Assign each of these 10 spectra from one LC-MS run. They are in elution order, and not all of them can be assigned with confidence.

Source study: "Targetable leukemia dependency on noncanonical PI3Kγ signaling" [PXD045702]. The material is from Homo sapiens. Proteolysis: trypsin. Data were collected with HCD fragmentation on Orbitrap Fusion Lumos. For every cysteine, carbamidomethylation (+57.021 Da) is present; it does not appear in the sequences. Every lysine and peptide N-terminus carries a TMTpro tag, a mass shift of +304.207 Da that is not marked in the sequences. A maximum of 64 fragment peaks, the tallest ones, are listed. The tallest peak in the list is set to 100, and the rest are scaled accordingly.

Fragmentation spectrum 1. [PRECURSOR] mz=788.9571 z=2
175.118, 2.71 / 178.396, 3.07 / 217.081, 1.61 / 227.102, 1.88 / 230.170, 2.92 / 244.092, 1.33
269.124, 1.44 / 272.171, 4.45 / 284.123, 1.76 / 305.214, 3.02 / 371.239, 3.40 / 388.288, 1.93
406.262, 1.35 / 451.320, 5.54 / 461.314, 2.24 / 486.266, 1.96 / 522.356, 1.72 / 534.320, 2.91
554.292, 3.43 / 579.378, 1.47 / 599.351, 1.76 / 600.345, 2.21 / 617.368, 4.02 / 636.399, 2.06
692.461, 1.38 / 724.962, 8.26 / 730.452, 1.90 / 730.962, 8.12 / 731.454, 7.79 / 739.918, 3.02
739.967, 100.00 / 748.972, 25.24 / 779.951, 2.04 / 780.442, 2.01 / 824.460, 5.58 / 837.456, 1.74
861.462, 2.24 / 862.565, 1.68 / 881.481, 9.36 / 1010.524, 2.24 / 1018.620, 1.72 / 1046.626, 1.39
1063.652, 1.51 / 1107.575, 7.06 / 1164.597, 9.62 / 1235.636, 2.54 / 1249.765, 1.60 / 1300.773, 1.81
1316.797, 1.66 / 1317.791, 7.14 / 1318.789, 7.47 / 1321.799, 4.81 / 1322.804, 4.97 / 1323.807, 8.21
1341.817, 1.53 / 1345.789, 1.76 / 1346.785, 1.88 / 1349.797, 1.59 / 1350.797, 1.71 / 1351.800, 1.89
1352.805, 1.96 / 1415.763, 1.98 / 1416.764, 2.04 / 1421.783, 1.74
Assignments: 451.320: y1 +K, 522.356: y2 +A, 636.399: y3 +N, 862.565: y5 +LL, 461.314: b1 +R, 1018.620: y7-H3PO4, 617.368: b3-H3PO4, 730.452: b4-H3PO4, 739.967: precursor-H3PO4^2+, 779.951: precursor-H2O^2+, 780.442: precursor-NH3^2+, 305.214: whole tag
Top candidate: RSS[Phospho]LLNAK
Est. probability: 50%
Other candidates: RS[Phospho]SLLNAK (confidence 25%); RSS[Phospho]ILNAK (confidence 20%)

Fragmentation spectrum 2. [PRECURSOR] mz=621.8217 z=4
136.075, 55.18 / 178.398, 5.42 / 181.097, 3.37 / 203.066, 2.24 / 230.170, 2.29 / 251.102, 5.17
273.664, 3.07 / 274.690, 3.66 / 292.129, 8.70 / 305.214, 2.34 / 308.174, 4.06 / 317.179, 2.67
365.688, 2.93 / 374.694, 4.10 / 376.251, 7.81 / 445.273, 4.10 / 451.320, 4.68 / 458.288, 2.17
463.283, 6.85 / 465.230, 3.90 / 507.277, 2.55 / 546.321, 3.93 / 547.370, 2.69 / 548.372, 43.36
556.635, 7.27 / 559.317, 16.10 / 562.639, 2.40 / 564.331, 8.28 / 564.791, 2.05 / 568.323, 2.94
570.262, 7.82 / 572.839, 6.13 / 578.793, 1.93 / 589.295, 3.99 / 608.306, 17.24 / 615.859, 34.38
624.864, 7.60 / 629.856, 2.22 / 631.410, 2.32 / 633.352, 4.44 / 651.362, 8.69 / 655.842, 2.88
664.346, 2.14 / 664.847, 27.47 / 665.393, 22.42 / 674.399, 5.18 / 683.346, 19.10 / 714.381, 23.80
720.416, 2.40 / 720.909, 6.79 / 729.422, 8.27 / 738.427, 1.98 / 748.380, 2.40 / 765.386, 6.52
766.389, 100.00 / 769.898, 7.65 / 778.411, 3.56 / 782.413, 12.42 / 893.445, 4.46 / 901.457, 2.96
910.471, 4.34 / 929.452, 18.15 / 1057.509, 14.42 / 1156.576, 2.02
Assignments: 451.320: y1 +K, 548.372: y2 +P, 274.690: y2^2+, 507.277: y5^2+ +RQT[Phospho], 564.791: y6^2+ +D, 608.306: y7^2+ +S, 664.847: y8^2+ +I, 714.381: y9^2+ +V, 778.411: y10^2+ +Q, 376.251: b1 +A, 463.283: b2 +S, 564.331: b3 +T, 651.362: b4 +S, 766.389: b5 +D, 929.452: b6 +Y, 1057.509: b7 +Q, 1156.576: b8 +V, 631.410: y3-H3PO4, 458.288: y5-H3PO4^2+, 559.317: y7-H3PO4^2+, 615.859: y8-H3PO4^2+, 655.842: y8-H2O^2+, 665.393: y9-H3PO4^2+, 729.422: y10-H3PO4^2+, 769.898: y10-NH3^2+, 445.273: b2-H2O, 546.321: b3-H2O, 633.352: b4-H2O, 748.380: b5-H2O, 901.457: a6, 203.066: int(SD), 292.129: int(YQ), 136.075: imm. Y, 305.214: whole tag
Top candidate: ASTSDYQVISDRQT[Phospho]PK
Est. probability: 99%
Other candidates: none in contention
PTMs: phosphorylation on T14
Theoretical neutral mass: 2483.2554 Da
Source protein: Nucleoporin NUP35 (NUP35, Q8NFH5)
Location: 295-310
Taxon: Homo sapiens

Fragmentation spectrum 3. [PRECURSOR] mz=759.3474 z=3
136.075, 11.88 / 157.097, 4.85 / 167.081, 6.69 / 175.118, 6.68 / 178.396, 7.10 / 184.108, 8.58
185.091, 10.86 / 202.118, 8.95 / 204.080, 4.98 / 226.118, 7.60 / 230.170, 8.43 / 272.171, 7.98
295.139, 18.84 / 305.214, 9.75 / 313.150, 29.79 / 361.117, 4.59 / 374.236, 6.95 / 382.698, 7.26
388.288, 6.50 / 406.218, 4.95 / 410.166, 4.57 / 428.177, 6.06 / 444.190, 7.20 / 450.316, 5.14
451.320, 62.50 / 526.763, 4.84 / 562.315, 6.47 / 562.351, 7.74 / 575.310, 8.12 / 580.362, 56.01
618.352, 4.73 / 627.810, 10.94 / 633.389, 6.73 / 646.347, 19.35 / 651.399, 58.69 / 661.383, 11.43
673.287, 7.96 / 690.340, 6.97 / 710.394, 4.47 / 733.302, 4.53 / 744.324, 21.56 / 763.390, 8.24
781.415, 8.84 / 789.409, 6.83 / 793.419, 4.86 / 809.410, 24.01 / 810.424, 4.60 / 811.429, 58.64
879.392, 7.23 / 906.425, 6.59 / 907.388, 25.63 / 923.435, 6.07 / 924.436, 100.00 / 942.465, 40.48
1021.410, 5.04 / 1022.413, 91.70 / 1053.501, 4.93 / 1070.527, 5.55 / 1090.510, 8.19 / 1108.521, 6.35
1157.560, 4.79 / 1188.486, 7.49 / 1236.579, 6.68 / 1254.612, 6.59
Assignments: 451.320: y1 +K, 580.362: y2 +E, 651.399: y3 +A, 811.429: y4 +C, 406.218: y4^2+, 942.465: y5 +M, 1070.527: y6 +Q, 1157.560: y7 +S, 1254.612: y8 +P, 627.810: y8^2+, 673.287: b3 +S[Phospho]SN, 744.324: b4 +A, 907.388: b5 +Y, 1022.413: b6 +D, 562.351: y2-H2O, 633.389: y3-H2O, 793.419: y4-H2O, 1053.501: y6-NH3, 526.763: y6-H2O^2+, 575.310: b3-H3PO4, 646.347: b4-H3PO4, 809.410: b5-H3PO4, 924.436: b6-H3PO4, 1108.521: b8-H3PO4, 1188.486: b8-H2O, 1236.579: b9-H3PO4, 879.392: a5, 157.097: int(PS-CO), 167.081: int(PS-H2O), 185.091: int(PS), 295.139: int(PSQ-H2O), 313.150: int(PSQ), 361.117: int(CAE), 428.177: int(DPSQ), 444.190: int(PSQM), 136.075: imm. Y, 305.214: whole tag
Top candidate: S[Phospho]SNAYDPSQMCAEK
Est. probability: 75%
Other candidates: SS[Phospho]NAYDPSQMCAEK (confidence 25%)
Source protein: Bromodomain adjacent to zinc finger domain protein 1A (BAZ1A, Q9NRL2)
Location: 960-973
Taxon: Homo sapiens

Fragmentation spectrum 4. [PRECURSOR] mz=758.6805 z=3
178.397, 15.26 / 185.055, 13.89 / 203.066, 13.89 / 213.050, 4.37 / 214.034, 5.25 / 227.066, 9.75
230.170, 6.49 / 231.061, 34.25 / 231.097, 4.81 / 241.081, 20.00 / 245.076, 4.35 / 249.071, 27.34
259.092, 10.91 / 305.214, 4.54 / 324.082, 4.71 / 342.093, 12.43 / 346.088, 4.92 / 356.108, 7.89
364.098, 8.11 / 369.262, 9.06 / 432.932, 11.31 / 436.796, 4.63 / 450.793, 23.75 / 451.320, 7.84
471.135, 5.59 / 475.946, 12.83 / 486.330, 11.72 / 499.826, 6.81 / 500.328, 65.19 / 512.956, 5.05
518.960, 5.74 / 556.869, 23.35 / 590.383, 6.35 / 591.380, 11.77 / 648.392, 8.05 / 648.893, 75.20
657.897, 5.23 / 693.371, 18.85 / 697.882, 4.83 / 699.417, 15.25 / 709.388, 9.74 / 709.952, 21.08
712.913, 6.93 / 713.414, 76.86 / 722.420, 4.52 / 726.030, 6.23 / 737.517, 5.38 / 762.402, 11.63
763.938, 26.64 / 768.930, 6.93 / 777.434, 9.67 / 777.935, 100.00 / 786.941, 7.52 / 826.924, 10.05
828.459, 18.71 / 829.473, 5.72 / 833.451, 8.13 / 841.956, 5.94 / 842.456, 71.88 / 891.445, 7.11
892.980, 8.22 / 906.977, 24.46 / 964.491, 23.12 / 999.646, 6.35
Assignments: 249.071: y2 +DD, 364.098: y3 +D, 737.517: b1 +K, 369.262: b1^2+, 450.793: b2^2+ +Y, 999.646: b3 +V, 500.328: b3^2+, 556.869: b4^2+ +I, 697.882: b6^2+ +S[Phospho]D, 762.402: b7^2+ +E, 826.924: b8^2+ +E, 891.445: b9^2+ +E, 231.061: y2-H2O, 346.088: y3-H2O, 591.380: b5-H3PO4^2+, 648.893: b6-H3PO4^2+, 713.414: b7-H3PO4^2+, 777.935: b8-H3PO4^2+, 842.456: b9-H3PO4^2+, 906.977: b10-H3PO4^2+, 964.491: b11-H3PO4^2+, 227.066: int(DE-H2O), 231.097: int(EE-CO), 241.081: int(EE-H2O), 245.076: int(DE), 259.092: int(EE), 305.214: whole tag
Top candidate: KYVIS[Phospho]DEEEEDDD
Est. probability: 99%
Other candidates: none in contention
PTMs: phosphorylation on S5
Theoretical neutral mass: 2273.0121 Da
Source protein: RNA polymerase-associated protein LEO1 (LEO1, Q8WVC0)
Location: 654-666
Taxon: Homo sapiens

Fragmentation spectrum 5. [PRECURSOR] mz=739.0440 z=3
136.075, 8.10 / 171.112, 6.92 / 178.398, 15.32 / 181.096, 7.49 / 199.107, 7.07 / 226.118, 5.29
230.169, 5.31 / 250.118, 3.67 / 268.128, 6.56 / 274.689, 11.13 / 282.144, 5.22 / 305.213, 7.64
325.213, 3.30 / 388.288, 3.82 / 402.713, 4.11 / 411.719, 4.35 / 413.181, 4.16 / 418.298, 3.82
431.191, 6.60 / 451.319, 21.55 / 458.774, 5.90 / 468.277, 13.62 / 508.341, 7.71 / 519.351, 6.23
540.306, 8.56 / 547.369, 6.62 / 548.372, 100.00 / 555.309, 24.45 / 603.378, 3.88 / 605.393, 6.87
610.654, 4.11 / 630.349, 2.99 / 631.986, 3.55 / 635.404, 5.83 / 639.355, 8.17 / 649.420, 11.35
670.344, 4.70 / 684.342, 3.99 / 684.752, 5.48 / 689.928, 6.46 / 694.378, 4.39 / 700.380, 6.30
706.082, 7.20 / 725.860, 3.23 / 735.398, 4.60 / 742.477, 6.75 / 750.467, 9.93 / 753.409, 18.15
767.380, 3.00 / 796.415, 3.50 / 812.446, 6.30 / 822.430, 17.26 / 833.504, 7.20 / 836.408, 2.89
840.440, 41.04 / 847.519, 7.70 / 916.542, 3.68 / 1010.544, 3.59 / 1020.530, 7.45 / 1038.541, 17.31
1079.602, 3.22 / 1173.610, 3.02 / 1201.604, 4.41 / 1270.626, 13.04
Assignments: 451.319: y1 +K, 548.372: y2 +P, 274.689: y2^2+, 649.420: y3 +T, 325.213: y3^2+, 750.467: y4 +T, 847.519: y5 +P, 468.277: b1 +Y, 555.309: b2 +S, 753.409: b4 +PT, 840.440: b5 +S, 1038.541: b7 +PT, 1201.604: b8 +Y, 916.542: y6-H3PO4, 458.774: y6-H3PO4^2+, 1079.602: y7-H3PO4, 540.306: y7-H3PO4^2+, 639.355: y9-H3PO4^2+, 735.398: b4-H2O, 822.430: b5-H2O, 1020.530: b7-H2O, 1270.626: b9-H3PO4, 812.446: a5, 1010.544: a7, 1173.610: a8, 171.112: int(PT-CO), 181.096: int(PT-H2O), 199.107: int(PT), 136.075: imm. Y, 305.213: whole tag
Top candidate: YSPTSPTYS[Phospho]PTTPK
Est. probability: 99%
Other candidates: none in contention
PTMs: phosphorylation on S9
Theoretical neutral mass: 2214.1107 Da
Source protein: DNA-directed RNA polymerase II subunit RPB1 (POLR2A, P24928)
Location: 1874-1887
Taxon: Homo sapiens

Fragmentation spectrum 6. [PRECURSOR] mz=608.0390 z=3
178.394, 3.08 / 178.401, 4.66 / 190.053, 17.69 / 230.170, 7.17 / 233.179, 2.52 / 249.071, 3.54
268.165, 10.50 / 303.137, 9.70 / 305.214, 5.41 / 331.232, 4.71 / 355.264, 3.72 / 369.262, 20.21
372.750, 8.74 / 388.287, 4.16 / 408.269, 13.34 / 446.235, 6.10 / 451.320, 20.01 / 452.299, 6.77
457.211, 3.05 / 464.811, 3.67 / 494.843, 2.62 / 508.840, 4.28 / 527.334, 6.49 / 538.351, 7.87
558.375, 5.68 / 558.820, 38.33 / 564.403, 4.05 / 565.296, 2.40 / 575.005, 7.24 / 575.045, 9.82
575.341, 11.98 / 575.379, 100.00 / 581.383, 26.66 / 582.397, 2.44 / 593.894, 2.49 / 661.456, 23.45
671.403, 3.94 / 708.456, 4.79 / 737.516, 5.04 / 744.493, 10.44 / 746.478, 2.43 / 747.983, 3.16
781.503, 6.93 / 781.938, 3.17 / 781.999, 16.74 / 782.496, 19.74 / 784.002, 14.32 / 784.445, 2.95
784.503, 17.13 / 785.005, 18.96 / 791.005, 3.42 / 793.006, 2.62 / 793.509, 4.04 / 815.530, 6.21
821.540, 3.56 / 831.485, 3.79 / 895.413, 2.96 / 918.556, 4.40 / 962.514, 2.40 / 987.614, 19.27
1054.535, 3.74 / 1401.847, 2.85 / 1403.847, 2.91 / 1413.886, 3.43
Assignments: 451.320: y1 +K, 538.351: y2 +S, 708.456: y4 +VA, 821.540: y5 +L, 737.516: b1 +K, 369.262: b1^2+, 987.614: y7-H3PO4, 452.299: b3-H3PO4^2+, 508.840: b4-H3PO4^2+, 558.375: b5-H3PO4^2+, 593.894: b6-H3PO4^2+, 575.379: precursor-H3PO4^3+, 305.214: whole tag
Top candidate: KPS[Phospho]LVASK
Est. probability: 99%
Other candidates: none in contention
PTMs: phosphorylation on S3
Theoretical neutral mass: 1821.0947 Da
Source protein: cAMP-regulated phosphoprotein 19 (ARPP19, P56211)
Location: 102-109
Taxon: Homo sapiens

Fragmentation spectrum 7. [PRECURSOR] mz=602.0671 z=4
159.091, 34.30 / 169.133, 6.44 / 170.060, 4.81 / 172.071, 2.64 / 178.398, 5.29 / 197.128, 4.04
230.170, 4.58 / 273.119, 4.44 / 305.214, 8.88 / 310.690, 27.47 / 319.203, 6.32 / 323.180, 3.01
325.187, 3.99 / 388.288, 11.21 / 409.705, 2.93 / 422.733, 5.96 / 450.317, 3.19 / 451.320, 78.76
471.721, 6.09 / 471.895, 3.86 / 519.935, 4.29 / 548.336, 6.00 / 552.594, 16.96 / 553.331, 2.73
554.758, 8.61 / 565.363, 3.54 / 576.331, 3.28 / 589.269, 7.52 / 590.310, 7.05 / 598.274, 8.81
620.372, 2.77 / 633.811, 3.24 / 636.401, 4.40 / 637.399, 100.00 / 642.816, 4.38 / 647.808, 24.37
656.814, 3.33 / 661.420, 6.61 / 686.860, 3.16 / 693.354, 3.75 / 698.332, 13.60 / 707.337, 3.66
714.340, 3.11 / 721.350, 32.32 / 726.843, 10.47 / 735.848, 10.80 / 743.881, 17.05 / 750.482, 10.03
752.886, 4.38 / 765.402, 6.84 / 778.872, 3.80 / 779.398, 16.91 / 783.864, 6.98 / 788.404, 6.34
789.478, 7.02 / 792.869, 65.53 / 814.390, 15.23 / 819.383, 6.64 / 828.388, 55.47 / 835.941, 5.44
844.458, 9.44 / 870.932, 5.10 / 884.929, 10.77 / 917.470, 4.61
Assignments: 451.320: y1 +K, 637.399: y2 +W, 319.203: y2^2+, 750.482: y3 +L, 471.721: b5^2+, 656.814: b9^2+, 707.337: b10^2+ +T, 735.848: b11^2+ +G, 792.869: b12^2+ +N, 828.388: b13^2+ +A, 884.929: b14^2+ +L, 620.372: y2-NH3, 310.690: y2-NH3^2+, 844.458: b5-H3PO4, 422.733: b5-H3PO4^2+, 554.758: b7-H2O^2+, 598.274: b8-H2O^2+, 647.808: b9-H2O^2+, 698.332: b10-H2O^2+, 686.860: b11-H3PO4^2+, 726.843: b11-H2O^2+, 743.881: b12-H3PO4^2+, 783.864: b12-H2O^2+, 779.398: b13-H3PO4^2+, 819.383: b13-H2O^2+, 835.941: b14-H3PO4^2+, 172.071: int(GN), 273.119: int(TGN), 159.091: imm. W, 305.214: whole tag
Top candidate: ENARS[Phospho]PSSVTGNALWK
Est. probability: 98%
Other candidates: none in contention
PTMs: phosphorylation on S5
Theoretical neutral mass: 2404.2397 Da
Source protein: Telomeric repeat-binding factor 2-interacting protein 1 (TERF2IP, Q9NYB0)
Location: 150-165
Taxon: Homo sapiens

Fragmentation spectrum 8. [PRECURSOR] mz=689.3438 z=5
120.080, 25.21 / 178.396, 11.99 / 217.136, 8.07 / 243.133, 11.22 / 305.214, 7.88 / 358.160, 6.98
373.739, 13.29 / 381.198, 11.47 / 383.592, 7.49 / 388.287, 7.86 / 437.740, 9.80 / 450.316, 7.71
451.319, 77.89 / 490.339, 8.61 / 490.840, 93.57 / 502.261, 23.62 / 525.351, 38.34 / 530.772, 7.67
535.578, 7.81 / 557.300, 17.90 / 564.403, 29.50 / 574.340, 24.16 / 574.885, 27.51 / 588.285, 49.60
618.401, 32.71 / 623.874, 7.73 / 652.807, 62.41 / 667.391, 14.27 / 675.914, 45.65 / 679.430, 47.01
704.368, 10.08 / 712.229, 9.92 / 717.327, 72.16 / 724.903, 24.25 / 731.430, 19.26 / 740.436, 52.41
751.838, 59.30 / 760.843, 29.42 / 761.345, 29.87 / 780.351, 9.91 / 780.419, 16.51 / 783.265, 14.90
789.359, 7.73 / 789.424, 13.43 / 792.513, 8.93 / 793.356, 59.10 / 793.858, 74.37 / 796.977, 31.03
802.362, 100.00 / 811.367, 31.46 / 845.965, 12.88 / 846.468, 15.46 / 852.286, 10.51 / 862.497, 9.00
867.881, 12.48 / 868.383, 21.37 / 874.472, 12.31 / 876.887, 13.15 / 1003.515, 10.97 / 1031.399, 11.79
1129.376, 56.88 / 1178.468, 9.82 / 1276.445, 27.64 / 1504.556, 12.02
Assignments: 451.319: y1 +K, 490.840: y3^2+ +PK, 574.340: y4^2+ +S[Phospho], 623.874: y5^2+ +V, 667.391: y6^2+ +S, 724.903: y7^2+ +D, 789.424: y8^2+ +E, 845.965: y9^2+ +L, 557.300: b2 +DH, 704.368: b3 +F, 381.198: b4^2+ +G, 874.472: b5 +L, 437.740: b5^2+, 1003.515: b6 +E, 502.261: b6^2+, 530.772: b7^2+ +G, 588.285: b8^2+ +D, 652.807: b9^2+ +E, 717.327: b10^2+ +E, 760.843: b11^2+ +S, 811.367: b12^2+ +T, 876.887: b13^2+ +M, 525.351: y4-H3PO4^2+, 574.885: y5-H3PO4^2+, 618.401: y6-H3PO4^2+, 675.914: y7-H3PO4^2+, 740.436: y8-H3PO4^2+, 780.419: y8-H2O^2+, 796.977: y9-H3PO4^2+, 862.497: y10-H3PO4^2+, 751.838: b11-H2O^2+, 802.362: b12-H2O^2+, 867.881: b13-H2O^2+, 243.133: int(LE), 358.160: int(LED), 120.080: imm. F, 305.214: whole tag, 761.345: b11^2+ iso1, 846.468: y9^2+ iso1, 868.383: b13-H2O^2+ iso1
Top candidate: DHFGLEGDEESTMLEDSVS[Phospho]PKK
Est. probability: 99%
Other candidates: none in contention
PTMs: phosphorylation on S19
Theoretical neutral mass: 3441.6833 Da
Source protein: Talin-1 (TLN1, Q9Y490)
Location: 407-428
Taxon: Homo sapiens

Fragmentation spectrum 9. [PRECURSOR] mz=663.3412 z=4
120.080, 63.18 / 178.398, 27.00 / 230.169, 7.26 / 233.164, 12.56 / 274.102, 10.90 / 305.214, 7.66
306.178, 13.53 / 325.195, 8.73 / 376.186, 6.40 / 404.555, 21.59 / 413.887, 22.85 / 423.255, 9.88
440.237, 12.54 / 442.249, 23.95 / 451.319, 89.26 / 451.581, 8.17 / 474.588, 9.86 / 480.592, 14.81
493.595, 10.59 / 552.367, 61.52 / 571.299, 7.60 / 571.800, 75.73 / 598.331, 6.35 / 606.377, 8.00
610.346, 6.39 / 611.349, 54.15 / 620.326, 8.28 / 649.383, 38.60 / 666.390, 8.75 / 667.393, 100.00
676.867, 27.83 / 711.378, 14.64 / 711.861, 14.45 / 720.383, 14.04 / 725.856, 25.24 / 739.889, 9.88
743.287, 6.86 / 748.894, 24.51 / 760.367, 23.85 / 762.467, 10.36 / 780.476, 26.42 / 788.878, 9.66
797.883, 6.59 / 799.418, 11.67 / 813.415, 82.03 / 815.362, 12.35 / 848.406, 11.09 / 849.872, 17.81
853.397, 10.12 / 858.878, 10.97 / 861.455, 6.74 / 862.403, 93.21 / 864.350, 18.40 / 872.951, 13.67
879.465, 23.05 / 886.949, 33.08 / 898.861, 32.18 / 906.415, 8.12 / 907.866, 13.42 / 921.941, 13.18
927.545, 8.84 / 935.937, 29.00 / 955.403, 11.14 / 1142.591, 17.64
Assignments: 451.319: y1 +K, 552.367: y2 +T, 667.393: y3 +D, 780.476: y4 +L, 927.545: y5 +F, 879.465: b5, 440.237: b5^2+, 725.856: b10^2+, 797.883: b12^2+ +SG, 862.403: b13^2+ +E, 935.937: b14^2+ +F, 649.383: y3-H2O, 325.195: y3-H2O^2+, 762.467: y4-H2O, 861.455: b5-H2O, 1142.591: b8-H3PO4, 571.800: b8-H3PO4^2+, 620.326: b9-H3PO4^2+, 676.867: b10-H3PO4^2+, 720.383: b11-H3PO4^2+, 760.367: b11-H2O^2+, 748.894: b12-H3PO4^2+, 788.878: b12-H2O^2+, 813.415: b13-H3PO4^2+, 853.397: b13-H2O^2+, 886.949: b14-H3PO4^2+, 274.102: int(SGE), 376.186: int(FLD), 120.080: imm. F, 305.214: whole tag
Top candidate: REMASPPS[Phospho]PLSGEFLDTK
Est. probability: 99%
Other candidates: none in contention
PTMs: phosphorylation on S8
Theoretical neutral mass: 2649.3371 Da

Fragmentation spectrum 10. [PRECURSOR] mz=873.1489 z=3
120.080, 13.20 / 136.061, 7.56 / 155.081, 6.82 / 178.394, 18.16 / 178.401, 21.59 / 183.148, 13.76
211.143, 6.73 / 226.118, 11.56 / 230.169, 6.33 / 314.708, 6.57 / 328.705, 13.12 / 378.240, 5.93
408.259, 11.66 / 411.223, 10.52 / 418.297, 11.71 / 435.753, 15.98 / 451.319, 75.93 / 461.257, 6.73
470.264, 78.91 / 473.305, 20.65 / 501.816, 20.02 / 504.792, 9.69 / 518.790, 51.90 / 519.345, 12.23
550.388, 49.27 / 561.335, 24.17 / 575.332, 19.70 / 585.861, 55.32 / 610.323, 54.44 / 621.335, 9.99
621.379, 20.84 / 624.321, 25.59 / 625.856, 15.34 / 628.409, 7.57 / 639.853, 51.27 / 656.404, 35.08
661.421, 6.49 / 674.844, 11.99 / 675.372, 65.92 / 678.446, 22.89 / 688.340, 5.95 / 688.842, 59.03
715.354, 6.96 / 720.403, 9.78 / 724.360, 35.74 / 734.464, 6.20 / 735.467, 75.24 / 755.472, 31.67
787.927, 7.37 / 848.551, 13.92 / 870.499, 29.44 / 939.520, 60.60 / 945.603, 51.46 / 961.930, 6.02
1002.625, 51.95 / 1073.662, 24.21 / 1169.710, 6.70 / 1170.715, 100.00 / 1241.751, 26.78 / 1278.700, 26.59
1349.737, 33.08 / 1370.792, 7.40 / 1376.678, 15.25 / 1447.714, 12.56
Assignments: 451.319: y1 +K, 550.388: y2 +V, 678.446: y3 +Q, 735.467: y4 +G, 848.551: y5 +L, 945.603: y6 +P, 473.305: y6^2+, 1002.625: y7 +G, 501.816: y7^2+, 1073.662: y8 +A, 1170.715: y9 +P, 585.861: y9^2+, 1241.751: y10 +A, 621.379: y10^2+, 1370.792: y11 +E, 418.297: b1 +L, 519.345: b2 +T, 656.404: b3 +H, 328.705: b3^2+, 755.472: b4 +V, 378.240: b4^2+, 870.499: b5 +D, 435.753: b5^2+, 624.321: b8^2+ +S[Phospho]PL, 1376.678: b9 +E, 688.842: b9^2+, 1447.714: b10 +A, 724.360: b10^2+, 661.421: y3-NH3, 939.520: b6-H3PO4, 470.264: b6-H3PO4^2+, 518.790: b7-H3PO4^2+, 575.332: b8-H3PO4^2+, 1278.700: b9-H3PO4, 639.853: b9-H3PO4^2+, 1349.737: b10-H3PO4, 675.372: b10-H3PO4^2+, 715.354: b10-H2O^2+, 787.927: b13-H3PO4^2+, 628.409: a3, 155.081: int(GP), 183.148: int(PL-CO), 211.143: int(PL), 226.118: int(PAG), 411.223: int(PLEA)
Top candidate: LTHVDS[Phospho]PLEAPAGPLGQVK
Est. probability: 99%
Other candidates: none in contention
PTMs: phosphorylation on S6
Theoretical neutral mass: 2616.4173 Da
Source protein: Extended synaptotagmin-1 (ESYT1, Q9BSJ8)
Location: 958-976
Taxon: Homo sapiens